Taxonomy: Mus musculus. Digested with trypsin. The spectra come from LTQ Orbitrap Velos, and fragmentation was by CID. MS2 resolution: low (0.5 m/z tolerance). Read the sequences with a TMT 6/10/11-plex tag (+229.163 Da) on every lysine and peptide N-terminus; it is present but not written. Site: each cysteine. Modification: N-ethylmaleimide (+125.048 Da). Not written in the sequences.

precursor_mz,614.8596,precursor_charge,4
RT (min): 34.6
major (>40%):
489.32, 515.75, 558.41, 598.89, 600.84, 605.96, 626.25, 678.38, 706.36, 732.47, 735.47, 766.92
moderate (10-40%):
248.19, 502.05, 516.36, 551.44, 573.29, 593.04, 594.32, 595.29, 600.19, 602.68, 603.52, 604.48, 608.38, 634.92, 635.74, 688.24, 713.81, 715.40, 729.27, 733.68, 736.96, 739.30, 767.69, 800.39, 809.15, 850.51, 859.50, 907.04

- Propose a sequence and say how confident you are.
  * KVASSVPVENFTIHGGLSR: 0.99

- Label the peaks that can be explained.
  y5 at 489.32, b6^2 at 515.75, y10^2 at 551.44, y6-H2O at 608.38, y6 at 626.25, b9^2 at 678.38, y13^2 at 713.81, b10^2 at 735.47, y7 at 739.30, b11^2 at 809.15, y16^2 at 850.51, b12^2 at 859.50, b13-H2O^2 at 907.04